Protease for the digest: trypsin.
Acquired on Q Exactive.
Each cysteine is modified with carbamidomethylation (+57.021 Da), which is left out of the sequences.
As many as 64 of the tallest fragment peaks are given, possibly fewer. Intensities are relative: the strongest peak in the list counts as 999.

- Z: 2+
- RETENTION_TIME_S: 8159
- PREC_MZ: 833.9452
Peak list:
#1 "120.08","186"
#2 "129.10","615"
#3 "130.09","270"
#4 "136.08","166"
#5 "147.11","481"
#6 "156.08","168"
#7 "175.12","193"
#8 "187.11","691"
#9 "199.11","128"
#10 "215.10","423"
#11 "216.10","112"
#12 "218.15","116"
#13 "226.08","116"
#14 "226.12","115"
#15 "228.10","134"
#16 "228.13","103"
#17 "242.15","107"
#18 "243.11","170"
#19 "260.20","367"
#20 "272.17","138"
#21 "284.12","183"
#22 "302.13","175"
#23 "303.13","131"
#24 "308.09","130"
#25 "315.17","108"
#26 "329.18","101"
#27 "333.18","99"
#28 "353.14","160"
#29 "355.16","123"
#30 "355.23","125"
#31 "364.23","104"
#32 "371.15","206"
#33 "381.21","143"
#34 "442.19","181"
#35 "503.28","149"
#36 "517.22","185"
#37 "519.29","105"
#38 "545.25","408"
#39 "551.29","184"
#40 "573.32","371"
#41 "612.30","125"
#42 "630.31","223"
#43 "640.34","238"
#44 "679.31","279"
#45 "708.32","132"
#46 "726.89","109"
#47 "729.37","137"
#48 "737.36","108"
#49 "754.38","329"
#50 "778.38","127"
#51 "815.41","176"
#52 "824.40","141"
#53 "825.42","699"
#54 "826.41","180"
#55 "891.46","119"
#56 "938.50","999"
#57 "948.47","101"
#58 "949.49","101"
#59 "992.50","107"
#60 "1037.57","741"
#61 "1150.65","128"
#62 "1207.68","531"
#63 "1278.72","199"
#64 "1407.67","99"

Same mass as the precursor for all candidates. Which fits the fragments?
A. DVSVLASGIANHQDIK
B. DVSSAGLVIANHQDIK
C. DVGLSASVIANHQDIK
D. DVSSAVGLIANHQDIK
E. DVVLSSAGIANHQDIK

Choice B (DVSSAGLVIANHQDIK).

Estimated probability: 0.99
Ions assigned:
m/z 938.50: y8+
m/z 1037.57: y9+
m/z 825.42: y7+
m/z 187.11: a2+
m/z 129.10: y1-H2O+
m/z 1207.68: y11+
m/z 147.11: y1+
m/z 215.10: b2+
m/z 260.20: y2+
m/z 754.38: y6+
m/z 130.09: y1-NH3+
m/z 640.34: y5+
m/z 630.31: b7+
m/z 371.15: b4-H2O+
m/z 1278.72: y12+
m/z 517.22: b6+
m/z 284.12: b3-H2O+
m/z 442.19: b5-H2O+
m/z 302.13: b3+
m/z 503.28: y4+
m/z 729.37: b8+
m/z 303.13: internal SSAG
m/z 1150.65: y10+
m/z 612.30: b7-H2O+
m/z 216.10: internal SAG
m/z 726.89: y14++
m/z 737.36: y6-NH3+
m/z 242.15: internal AGL
m/z 519.29: y9++
m/z 329.18: internal SAGL
m/z 1407.67: b14+